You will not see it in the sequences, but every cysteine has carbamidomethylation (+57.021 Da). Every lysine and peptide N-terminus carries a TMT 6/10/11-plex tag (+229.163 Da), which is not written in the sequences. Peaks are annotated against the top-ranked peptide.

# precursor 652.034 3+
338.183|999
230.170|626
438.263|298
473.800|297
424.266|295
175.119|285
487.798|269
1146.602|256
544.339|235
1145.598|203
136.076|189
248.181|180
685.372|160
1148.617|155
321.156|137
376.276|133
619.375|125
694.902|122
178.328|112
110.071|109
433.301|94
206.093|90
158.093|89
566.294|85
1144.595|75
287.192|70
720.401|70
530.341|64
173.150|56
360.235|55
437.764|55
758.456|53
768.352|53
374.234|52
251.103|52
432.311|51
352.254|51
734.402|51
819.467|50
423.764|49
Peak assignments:
175.119,y1
338.183,y2
566.294,y4
768.352,y6
374.234,b2^2
438.263,b3^2
487.798,b4^2
544.339,b5^2
694.902,b8^2
158.093,y1-NH3
321.156,y2-NH3
136.076,imm(Y)
230.170,cleaved tag
Possible peptides:
* KCQVLVSDIDYR	very high, 99%
PTMs: only the fixed ones
Elemental formula: C80[13C]8H146N20[15N]2O25S
Monoisotopic mass: 1953.0759 Da
Share of listed intensity explained: 53%
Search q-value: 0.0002
Taxon: Homo sapiens
Measured neutral mass: 1953.080 Da

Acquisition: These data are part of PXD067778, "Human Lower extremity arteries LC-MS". Organism(s): Homo sapiens. Experimental condition: material: lower extremity artery. Peptides were generated by digestion with trypsin. These are HCD spectra acquired on TripleTOF 5600.